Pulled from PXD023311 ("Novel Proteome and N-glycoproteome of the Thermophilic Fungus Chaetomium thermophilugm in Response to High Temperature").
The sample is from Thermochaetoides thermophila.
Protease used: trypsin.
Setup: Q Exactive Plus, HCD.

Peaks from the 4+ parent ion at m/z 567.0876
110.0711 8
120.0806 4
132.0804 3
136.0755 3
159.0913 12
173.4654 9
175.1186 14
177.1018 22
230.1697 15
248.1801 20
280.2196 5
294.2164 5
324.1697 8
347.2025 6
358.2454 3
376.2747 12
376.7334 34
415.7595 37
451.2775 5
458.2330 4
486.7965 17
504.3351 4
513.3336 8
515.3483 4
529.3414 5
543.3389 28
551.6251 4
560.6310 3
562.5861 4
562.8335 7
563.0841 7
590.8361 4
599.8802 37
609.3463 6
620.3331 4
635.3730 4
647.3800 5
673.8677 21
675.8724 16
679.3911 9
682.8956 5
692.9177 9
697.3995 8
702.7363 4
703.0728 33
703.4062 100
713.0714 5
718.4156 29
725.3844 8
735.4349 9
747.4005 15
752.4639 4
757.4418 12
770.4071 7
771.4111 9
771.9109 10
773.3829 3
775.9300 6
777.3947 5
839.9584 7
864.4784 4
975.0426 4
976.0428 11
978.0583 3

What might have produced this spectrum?
[+229.1629]-K[+229.1629]QDAALLWEGYK[+229.1629]R [99%]

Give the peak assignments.
175.1186 y(1), 752.4639 y(4), 376.7334 y(4)++, 590.8361 y(7)++, 647.3800 y(8)++, 682.8956 y(9)++, 718.4156 y(10)++, 775.9300 y(11)++, 839.9584 y(12)++, 294.2164 b(1)++, 358.2454 b(2)++, 415.7595 b(3)++, 451.2775 b(4)++, 486.7965 b(5)++, 543.3389 b(6)++, 599.8802 b(7)++, 692.9177 b(8)++, 757.4418 b(9)++, 515.3483 y(2)-NH3, 735.4349 y(4)-NH3, 864.4784 y(5)-NH3, 562.5861 prec-H2O++++, 562.8335 prec-NH3++++, 136.0755 immonium Y, 159.0913 immonium W, 230.1697 tag ion, 563.0841 prec-NH3++++ M+1

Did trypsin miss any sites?
Uncut after K1 and K12; total 2.

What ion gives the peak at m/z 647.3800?
The peak at m/z 647.3800 is y(8)++: the last 8 residues (LLWEGYKR), charge 2+.